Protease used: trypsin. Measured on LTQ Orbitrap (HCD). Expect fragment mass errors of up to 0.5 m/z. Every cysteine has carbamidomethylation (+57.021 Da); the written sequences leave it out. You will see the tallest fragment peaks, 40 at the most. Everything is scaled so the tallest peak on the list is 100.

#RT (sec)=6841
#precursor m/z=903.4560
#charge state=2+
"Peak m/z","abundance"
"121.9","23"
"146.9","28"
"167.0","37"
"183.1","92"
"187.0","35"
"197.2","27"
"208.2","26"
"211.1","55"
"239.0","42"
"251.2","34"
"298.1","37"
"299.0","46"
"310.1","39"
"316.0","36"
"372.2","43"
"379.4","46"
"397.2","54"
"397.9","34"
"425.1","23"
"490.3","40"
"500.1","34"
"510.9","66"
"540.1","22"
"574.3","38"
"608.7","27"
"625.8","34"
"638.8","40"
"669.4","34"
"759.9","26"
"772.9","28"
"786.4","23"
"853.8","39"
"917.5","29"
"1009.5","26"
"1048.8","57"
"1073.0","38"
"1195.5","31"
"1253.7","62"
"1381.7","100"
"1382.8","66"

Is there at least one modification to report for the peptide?
Modifications to report: none.

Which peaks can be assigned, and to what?
- y2, 310.1
- y7, 917.5
- y8, 1048.8
- y9, 1195.5
- y11, 1381.7
- b2-H2O, 197.2
- a2, 187.0
- y1 or y2-H2O++, 146.9
- y3 or b4, 425.1
- y11 isotope, 1382.8

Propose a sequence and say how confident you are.
ITPISVFMEYSLDYK (prob. 99%)

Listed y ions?
y2, y7, y8, y9 and y11.